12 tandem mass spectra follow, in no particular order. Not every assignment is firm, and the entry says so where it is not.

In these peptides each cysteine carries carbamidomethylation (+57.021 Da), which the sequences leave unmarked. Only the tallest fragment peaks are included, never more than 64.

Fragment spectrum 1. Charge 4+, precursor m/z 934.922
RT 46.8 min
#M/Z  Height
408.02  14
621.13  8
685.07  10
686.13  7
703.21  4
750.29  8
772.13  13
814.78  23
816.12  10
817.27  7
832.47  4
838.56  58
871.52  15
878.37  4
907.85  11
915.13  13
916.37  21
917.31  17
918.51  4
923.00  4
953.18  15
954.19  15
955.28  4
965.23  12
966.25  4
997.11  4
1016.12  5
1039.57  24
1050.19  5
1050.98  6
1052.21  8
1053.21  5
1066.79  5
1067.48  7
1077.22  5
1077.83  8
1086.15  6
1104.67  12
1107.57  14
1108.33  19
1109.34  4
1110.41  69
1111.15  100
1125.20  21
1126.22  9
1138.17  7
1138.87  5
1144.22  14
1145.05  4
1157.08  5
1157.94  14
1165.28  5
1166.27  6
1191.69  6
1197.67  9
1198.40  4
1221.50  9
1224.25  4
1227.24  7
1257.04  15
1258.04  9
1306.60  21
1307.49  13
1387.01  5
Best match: DMTN[+0.9840]GSCKPVNTFVHEPLADVQAVCSQENVTCK, outside chance, 35%; alternatively DMTNGSCKPVNTFVHEPLADVQ[+0.9840]AVCSQENVTCK, outside chance, 20%; alternatively DMTNGSCKPVN[+0.9840]TFVHEPLADVQAVCSQENVTCK, outside chance, 5%
The site of the modification is ambiguous.
Interpreted peaks (best match): 408.02 (y3); 621.13 (y5); 750.29 (y6); 772.13 (b21(3+)); 814.78 (b22(3+)); 838.56 (b23(3+)); 871.52 (b24(3+)); 878.37 (y7); 965.23 (y8); 966.25 (y8 iso1); 1039.57 (b28(3+)); 1108.33 (y9-NH3 or b20(2+)); 1110.41 (b30(3+)); 1125.20 (y9); 1126.22 (y9 iso1); 1144.22 (b31(3+)); 1157.94 (b21(2+)); 1197.67 (b32(3+)); 1221.50 (b22(2+)); 1224.25 (y10); 1257.04 (b23(2+)); 1306.60 (b24(2+))

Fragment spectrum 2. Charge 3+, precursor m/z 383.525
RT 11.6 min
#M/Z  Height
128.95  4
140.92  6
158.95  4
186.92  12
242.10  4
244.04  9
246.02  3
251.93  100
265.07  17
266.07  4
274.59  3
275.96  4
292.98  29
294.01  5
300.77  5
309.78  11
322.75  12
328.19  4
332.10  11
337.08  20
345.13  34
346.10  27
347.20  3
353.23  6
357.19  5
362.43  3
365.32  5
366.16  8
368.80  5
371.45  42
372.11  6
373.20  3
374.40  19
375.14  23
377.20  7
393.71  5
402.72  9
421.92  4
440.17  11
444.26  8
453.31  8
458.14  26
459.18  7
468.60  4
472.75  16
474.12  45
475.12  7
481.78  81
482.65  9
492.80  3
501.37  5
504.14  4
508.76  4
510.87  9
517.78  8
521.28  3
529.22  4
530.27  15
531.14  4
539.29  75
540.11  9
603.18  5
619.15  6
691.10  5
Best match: ADKESCLTPK, secure, 99%
Interpreted peaks: 158.95 (a2); 186.92 (b2); 244.04 (y2); 309.78 (y5(2+)); 337.08 (b6-H2O(2+)); 345.13 (y3); 353.23 (y6(2+)); 402.72 (b7(2+)); 440.17 (y4-H2O); 458.14 (y4); 459.18 (y4 iso1); 472.75 (y8-H2O(2+)); 481.78 (y8(2+)); 530.27 (y9-H2O(2+)); 539.29 (y9(2+)); 691.10 (b6)

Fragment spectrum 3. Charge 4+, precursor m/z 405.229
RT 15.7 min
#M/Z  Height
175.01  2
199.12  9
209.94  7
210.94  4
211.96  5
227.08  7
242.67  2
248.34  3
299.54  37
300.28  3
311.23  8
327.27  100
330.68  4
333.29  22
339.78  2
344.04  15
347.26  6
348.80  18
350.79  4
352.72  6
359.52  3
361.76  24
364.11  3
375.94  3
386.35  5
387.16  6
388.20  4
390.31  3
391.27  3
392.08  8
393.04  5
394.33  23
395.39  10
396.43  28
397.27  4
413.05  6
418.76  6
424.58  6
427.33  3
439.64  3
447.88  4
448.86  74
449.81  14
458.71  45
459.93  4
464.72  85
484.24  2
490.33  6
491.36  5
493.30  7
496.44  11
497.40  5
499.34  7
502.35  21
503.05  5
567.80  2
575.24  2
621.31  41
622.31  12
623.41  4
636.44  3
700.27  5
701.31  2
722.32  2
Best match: LLHEKTPVSEHVTK, secure, 99%
Interpreted peaks: 199.12 (a2); 227.08 (b2); 299.54 (y8(3+)); 333.29 (y9(3+)); 347.26 (y3); 361.76 (b6(2+)); 364.11 (b3); 448.86 (y8(2+)); 464.72 (y12(3+)); 484.24 (y4); 493.30 (b4); 502.35 (y13(3+)); 621.31 (b5); 622.31 (b5 iso1); 700.27 (y6); 701.31 (y6 iso1); 722.32 (b6)

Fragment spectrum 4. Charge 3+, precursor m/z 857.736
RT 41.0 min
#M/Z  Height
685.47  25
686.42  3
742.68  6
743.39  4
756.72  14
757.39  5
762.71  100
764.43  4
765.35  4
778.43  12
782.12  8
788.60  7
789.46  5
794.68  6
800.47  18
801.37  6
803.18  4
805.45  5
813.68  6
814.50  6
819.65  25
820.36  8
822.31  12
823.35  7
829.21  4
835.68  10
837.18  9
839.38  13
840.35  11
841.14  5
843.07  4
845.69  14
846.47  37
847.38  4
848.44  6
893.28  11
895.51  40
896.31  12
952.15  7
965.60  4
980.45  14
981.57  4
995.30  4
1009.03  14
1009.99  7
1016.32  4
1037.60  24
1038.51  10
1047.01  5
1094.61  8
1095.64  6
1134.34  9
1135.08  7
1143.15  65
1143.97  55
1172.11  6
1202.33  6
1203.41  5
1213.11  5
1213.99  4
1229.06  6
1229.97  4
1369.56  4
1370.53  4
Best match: N[+0.9840]GNPNGGGLPHWPEYDQKEGYLK, uncertain, 50%; alternatively NGN[+0.9840]PNGGGLPHWPEYDQKEGYLK, outside chance, 25%; alternatively NGNPN[+0.9840]GGGLPHWPEYDQKEGYLK, outside chance, 20%
The site of the modification is ambiguous.
Interpreted peaks (best match): 685.47 (y11(2+)); 762.71 (y20(3+)); 778.43 (y12(2+)); 782.12 (b9); 800.47 (y21(3+)); 819.65 (y22(3+)); 846.47 (y13(2+)); 895.51 (y14(2+)); 980.45 (y8 or y16(2+)); 1009.03 (y17(2+)); 1016.32 (b11); 1037.60 (y18(2+) or b19-H2O(2+)); 1094.61 (y19(2+)); 1143.15 (y20(2+)); 1202.33 (b12); 1203.41 (b12 iso1); 1213.11 (b22(2+)); 1369.56 (y11); 1370.53 (y11 iso1)

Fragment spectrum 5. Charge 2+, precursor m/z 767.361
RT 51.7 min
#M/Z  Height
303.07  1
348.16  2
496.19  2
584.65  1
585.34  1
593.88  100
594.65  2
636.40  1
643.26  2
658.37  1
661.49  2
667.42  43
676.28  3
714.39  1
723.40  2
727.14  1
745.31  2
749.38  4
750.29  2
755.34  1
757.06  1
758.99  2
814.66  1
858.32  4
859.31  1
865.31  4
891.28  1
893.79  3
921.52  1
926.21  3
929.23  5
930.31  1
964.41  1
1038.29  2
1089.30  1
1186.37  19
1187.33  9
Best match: SLFPCASGAFSSFR, secure, 99%
Interpreted peaks: 348.16 (b3); 496.19 (y4); 593.88 (y11(2+)); 643.26 (y5); 667.42 (y12(2+)); 676.28 (b6); 745.31 (b7-H2O); 858.32 (y8); 859.31 (y8 iso1); 1186.37 (y11); 1187.33 (y11 iso1)

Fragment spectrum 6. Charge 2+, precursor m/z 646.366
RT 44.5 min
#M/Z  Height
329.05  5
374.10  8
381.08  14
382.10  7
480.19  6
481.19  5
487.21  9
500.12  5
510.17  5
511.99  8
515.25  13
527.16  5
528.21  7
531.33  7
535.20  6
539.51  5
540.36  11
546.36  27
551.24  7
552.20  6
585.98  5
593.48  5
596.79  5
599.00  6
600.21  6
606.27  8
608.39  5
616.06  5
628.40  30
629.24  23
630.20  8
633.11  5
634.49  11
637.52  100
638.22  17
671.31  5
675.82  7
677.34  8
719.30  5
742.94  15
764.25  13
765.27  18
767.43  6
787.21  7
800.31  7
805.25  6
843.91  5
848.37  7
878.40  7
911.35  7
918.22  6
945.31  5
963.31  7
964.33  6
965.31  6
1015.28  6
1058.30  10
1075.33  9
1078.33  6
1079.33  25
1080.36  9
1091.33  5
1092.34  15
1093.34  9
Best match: VLNSIN[+0.9840]VAVFSK, uncertain, 55%; alternatively VLN[+0.9840]SINVAVFSK, outside chance, 30%
The site of the modification is ambiguous.
Interpreted peaks (best match): 381.08 (y3); 480.19 (y4); 510.17 (b5-NH3); 527.16 (b5); 540.36 (y10(2+)); 551.24 (y5); 633.11 (y6-NH3); 637.52 (precursor-H2O(2+)); 765.27 (y7); 878.40 (y8); 911.35 (b9); 965.31 (y9); 1058.30 (b10); 1079.33 (y10); 1080.36 (y10 iso1)

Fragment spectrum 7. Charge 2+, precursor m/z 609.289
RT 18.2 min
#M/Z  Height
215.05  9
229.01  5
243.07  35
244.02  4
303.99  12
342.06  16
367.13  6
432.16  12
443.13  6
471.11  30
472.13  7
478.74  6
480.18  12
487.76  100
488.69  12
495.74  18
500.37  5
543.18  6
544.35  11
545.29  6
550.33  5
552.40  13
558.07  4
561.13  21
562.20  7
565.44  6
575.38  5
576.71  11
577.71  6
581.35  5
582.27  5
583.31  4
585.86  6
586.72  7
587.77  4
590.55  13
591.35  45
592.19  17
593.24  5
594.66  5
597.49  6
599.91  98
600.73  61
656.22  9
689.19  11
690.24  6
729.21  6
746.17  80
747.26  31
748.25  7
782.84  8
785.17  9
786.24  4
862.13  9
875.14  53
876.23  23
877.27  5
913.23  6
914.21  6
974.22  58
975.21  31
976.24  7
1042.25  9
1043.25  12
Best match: LEVEGQEQER via the M+1 peak, probable, 85%
Interpreted peaks: 215.05 (a2); 243.07 (b2); 303.99 (y2); 342.06 (b3); 432.16 (y3); 443.13 (a4); 471.11 (b4); 472.13 (b4 iso1); 487.76 (y8(2+)); 552.40 (y9(2+)); 561.13 (y4); 562.20 (y4 iso1); 599.91 (precursor-H2O(2+)); 656.22 (b6); 689.19 (y5); 690.24 (y5 iso1); 729.21 (y6-NH3); 746.17 (y6); 747.26 (y6 iso1); 785.17 (b7); 786.24 (b7 iso1); 875.14 (y7); 876.23 (y7 iso1); 913.23 (b8); 974.22 (y8); 975.21 (y8 iso1); 1042.25 (b9)

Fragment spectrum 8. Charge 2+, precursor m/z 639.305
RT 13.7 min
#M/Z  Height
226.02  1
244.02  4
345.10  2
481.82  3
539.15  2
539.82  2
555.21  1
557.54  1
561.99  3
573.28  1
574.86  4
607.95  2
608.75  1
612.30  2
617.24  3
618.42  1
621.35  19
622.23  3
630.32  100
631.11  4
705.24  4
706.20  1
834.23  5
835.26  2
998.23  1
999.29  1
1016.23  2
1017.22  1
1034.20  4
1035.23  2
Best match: EADKESCLTPK, secure, 99%
Interpreted peaks: 226.02 (y2-H2O); 244.02 (y2); 345.10 (y3); 481.82 (y8(2+)); 539.15 (y9(2+)); 574.86 (y10(2+)); 630.32 (precursor-H2O(2+)); 705.24 (y6); 706.20 (y6 iso1); 834.23 (y7); 835.26 (y7 iso1); 1016.23 (b9-H2O); 1034.20 (b9); 1035.23 (b9 iso1)

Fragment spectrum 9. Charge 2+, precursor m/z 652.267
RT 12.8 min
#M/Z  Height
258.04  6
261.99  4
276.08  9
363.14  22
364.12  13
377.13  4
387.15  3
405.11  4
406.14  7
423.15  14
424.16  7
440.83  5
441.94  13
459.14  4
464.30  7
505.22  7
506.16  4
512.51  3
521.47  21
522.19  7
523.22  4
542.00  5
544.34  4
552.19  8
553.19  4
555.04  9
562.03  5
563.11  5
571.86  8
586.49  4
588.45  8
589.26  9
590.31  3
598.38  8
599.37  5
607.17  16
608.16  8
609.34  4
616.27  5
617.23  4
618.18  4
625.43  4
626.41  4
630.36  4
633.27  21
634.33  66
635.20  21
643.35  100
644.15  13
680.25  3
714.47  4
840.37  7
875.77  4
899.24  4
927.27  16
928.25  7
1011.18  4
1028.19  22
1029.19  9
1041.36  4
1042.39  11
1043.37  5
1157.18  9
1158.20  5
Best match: CTN[+0.9840]SCKFEEK, secure, 98%
Interpreted peaks: 258.04 (y2-H2O); 261.99 (b2); 276.08 (y2); 377.13 (b3); 387.15 (y3-H2O); 405.11 (y3); 552.19 (y4); 607.17 (b5-NH3); 608.16 (b5-NH3 iso1); 643.35 (precursor-H2O(2+)); 680.25 (y5); 840.37 (y6); 899.24 (b7); 927.27 (y7); 928.25 (y7 iso1); 1028.19 (b8); 1029.19 (b8 iso1); 1042.39 (y8); 1043.37 (y8 iso1); 1157.18 (b9); 1158.20 (b9 iso1)

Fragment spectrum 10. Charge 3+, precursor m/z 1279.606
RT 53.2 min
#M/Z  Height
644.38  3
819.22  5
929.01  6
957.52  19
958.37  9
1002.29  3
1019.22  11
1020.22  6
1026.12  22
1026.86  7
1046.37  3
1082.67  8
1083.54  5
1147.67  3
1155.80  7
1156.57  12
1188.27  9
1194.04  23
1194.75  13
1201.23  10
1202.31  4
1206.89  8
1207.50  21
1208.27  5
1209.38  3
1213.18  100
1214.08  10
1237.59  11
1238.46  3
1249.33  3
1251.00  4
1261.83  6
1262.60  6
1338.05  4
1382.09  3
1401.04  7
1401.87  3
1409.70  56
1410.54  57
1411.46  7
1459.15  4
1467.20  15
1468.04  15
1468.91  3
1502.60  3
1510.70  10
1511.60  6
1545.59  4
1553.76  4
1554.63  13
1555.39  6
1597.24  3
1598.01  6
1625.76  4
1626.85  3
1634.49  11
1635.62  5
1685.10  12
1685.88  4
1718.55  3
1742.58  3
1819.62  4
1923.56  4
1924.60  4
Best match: SLGPNTCSSN[+0.9840]GSSLYFIHGPNLYCYSSIDKLNAAK, probable, 85%
Interpreted peaks: 644.38 (y6); 929.01 (y16(2+)); 957.52 (y17(2+)); 1002.29 (b10-NH3); 1019.22 (b10); 1020.22 (b10 iso1); 1026.12 (y18(2+)); 1082.67 (y19(2+)); 1156.57 (y20(2+)); 1188.27 (y32-H2O(3+) or y32-NH3(3+)); 1194.04 (y32(3+)); 1207.50 (b33(3+) or y33-NH3(3+)); 1213.18 (y33(3+)); 1237.59 (y21(2+)); 1409.70 (y25(2+)); 1467.20 (y26(2+)); 1510.70 (y27(2+)); 1554.63 (y28(2+)); 1597.24 (b29(2+)); 1634.49 (y29(2+)); 1685.10 (y30(2+))

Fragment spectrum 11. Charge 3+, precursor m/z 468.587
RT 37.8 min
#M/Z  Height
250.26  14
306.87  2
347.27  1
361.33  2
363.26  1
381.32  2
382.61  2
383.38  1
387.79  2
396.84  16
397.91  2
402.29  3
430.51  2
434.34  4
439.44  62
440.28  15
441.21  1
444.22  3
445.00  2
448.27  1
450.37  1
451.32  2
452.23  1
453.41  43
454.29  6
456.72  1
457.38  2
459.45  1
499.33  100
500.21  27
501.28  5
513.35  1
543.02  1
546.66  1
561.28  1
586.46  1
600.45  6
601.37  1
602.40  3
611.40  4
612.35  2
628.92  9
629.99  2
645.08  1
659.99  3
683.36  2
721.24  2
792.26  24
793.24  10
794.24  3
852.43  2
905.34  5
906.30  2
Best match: FGDKLCAIPNLR, secure, 99%
Interpreted peaks: 250.26 (y4(2+)); 306.87 (y5(2+)); 361.33 (b6(2+)); 396.84 (b7(2+)); 402.29 (y3); 453.41 (b8(2+)); 499.33 (y4); 500.21 (y4 iso1); 600.45 (y10(2+)); 628.92 (y11(2+)); 792.26 (b7); 793.24 (b7 iso1); 905.34 (b8); 906.30 (b8 iso1)

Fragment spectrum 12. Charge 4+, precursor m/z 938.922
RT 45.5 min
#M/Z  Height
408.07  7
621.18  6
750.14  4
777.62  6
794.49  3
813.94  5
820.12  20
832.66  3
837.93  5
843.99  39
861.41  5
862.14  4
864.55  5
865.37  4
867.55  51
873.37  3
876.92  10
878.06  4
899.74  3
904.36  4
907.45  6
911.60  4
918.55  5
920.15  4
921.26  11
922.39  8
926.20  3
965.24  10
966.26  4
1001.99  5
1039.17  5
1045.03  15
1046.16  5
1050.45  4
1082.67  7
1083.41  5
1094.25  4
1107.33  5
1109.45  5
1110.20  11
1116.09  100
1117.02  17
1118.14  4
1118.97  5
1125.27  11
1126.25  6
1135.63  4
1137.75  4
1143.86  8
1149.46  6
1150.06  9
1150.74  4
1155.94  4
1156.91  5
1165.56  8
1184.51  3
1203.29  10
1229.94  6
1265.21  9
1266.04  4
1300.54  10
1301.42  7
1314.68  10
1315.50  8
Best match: DM[+15.9949]TN[+0.9840]GSCKPVNTFVHEPLADVQAVCSQENVTCK, uncertain, 60%; alternatively DM[+15.9949]TNGSCKPVN[+0.9840]TFVHEPLADVQAVCSQENVTCK, outside chance, 10%; alternatively DMTN[+0.9840]GSCKPVNTFVHEP[+15.9949]LADVQAVCSQENVTCK, outside chance, 10%; alternatively DMTN[+0.9840]GSCKP[+15.9949]VNTFVHEPLADVQAVCSQENVTCK, outside chance, 5%
The site of the modification is ambiguous.
Interpreted peaks (best match): 408.07 (y3); 621.18 (y5); 750.14 (y6); 820.12 (b22(3+)); 843.99 (b23(3+)); 876.92 (b24(3+) or y23-H2O(3+)); 965.24 (y8); 1045.03 (b28(3+)); 1116.09 (b20(2+)); 1125.27 (y9); 1126.25 (y9 iso1); 1165.56 (b21(2+)); 1203.29 (b11-H2O); 1265.21 (b23(2+)); 1314.68 (b24(2+) or y23-H2O(2+))

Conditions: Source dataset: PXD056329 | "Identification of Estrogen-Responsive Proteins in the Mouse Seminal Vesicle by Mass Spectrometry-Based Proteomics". organism=Mus musculus. Proteolysis was carried out with trypsin. Acquired on LTQ Orbitrap Velos. Low-resolution MS/MS; allow 0.5 m/z on fragment masses.